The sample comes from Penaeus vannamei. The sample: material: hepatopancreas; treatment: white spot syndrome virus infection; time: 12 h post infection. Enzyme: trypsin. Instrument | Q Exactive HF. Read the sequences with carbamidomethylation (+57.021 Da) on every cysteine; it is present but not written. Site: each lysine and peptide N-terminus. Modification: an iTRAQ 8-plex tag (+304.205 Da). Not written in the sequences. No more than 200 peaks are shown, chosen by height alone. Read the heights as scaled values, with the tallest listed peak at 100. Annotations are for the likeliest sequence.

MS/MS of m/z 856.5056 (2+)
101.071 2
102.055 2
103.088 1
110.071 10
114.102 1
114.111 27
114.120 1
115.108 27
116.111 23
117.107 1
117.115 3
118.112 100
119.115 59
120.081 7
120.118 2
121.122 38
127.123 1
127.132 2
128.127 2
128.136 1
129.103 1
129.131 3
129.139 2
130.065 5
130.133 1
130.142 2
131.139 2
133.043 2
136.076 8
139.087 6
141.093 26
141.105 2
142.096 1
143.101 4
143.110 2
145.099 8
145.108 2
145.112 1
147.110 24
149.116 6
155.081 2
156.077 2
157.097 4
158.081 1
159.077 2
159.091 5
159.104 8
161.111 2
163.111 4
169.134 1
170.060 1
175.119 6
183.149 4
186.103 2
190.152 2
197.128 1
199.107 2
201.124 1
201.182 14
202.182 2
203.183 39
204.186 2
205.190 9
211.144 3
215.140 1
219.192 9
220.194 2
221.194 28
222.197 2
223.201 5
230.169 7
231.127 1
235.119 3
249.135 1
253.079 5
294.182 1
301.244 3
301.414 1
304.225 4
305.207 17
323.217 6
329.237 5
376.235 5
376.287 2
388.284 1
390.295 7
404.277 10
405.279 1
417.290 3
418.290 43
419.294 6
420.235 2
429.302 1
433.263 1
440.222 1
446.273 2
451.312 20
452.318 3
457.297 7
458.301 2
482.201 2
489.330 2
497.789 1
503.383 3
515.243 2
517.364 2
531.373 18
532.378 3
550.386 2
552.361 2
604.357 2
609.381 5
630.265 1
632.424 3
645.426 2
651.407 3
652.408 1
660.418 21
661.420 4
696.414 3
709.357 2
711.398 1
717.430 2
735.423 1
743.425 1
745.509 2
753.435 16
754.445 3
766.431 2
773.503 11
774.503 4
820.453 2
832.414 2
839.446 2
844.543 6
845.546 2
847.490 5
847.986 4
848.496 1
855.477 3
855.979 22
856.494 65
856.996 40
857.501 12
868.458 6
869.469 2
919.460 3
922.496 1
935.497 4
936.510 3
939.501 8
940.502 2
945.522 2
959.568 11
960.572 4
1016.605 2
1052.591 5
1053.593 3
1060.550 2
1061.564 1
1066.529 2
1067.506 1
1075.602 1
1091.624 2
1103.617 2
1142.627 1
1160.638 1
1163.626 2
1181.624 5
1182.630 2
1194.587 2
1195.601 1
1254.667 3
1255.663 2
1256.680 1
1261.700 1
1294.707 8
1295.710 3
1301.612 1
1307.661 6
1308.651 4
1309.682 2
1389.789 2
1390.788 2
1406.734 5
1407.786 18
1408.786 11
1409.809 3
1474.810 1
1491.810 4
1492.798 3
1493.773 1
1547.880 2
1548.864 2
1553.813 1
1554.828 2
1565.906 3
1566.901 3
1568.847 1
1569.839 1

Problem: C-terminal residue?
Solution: It is lysine (K).

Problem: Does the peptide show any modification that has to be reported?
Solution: Negative.

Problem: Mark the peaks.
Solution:
* 451.312 = y1 +K
* 552.361 = y2 +T
* 609.381 = y3 +G
* 696.414 = y4 +S
* 753.435 = y5 +G
* 868.458 = y6 +D
* 939.501 = y7 +A
* 1052.591 = y8 +L
* 1181.624 = y9 +E
* 1294.707 = y10 +L
* 418.290 = b1 +L
* 531.373 = b2 +L
* 660.418 = b3 +E
* 773.503 = b4 +L
* 844.543 = b5 +A
* 959.568 = b6 +D
* 1103.617 = b8 +GS
* 1160.638 = b9 +G
* 1261.700 = b10 +T
* 735.423 = y5-H2O
* 1163.626 = y9-H2O
* 1142.627 = b9-H2O
* 390.295 = a1
* 503.383 = a2
* 632.424 = a3
* 745.509 = a4
* 847.490 = precursor-H2O++
* 856.494 = precursor++
* 102.055 = immonium E
* 114.102 = reporter
* 114.111 = reporter
* 114.120 = reporter
* 115.108 = reporter
* 116.111 = reporter
* 117.107 = reporter
* 117.115 = reporter
* 118.112 = reporter
* 119.115 = reporter
* 120.118 = reporter
* 121.122 = reporter
* 419.294 = b1 M+1
* 452.318 = y1 M+1
* 532.378 = b2 M+1
* 661.420 = b3 M+1
* 754.445 = y5 M+1
* 774.503 = b4 M+1
* 845.546 = b5 M+1
* 847.986 = precursor-H2O++ M+1
* 848.496 = precursor-H2O++ M+2
* 856.996 = precursor++ M+1
* 857.501 = precursor++ M+2
* 869.469 = y6 M+1
* 940.502 = y7 M+1
* 960.572 = b6 M+1
* 1053.593 = y8 M+1
* 1182.630 = y9 M+1
* 1295.710 = y10 M+1

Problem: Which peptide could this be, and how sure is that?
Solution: LLELADGSGTK [secure]

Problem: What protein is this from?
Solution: Chitin-binding type-4 domain-containing protein (C7M84_002279, A0A3R7QUR6), residues 91 to 101.

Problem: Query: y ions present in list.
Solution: y1, y2, y3, y4, y5, y6, y7, y8, y9 and y10.

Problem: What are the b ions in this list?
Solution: b1, b2, b3, b4, b5, b6, b8, b9 and b10.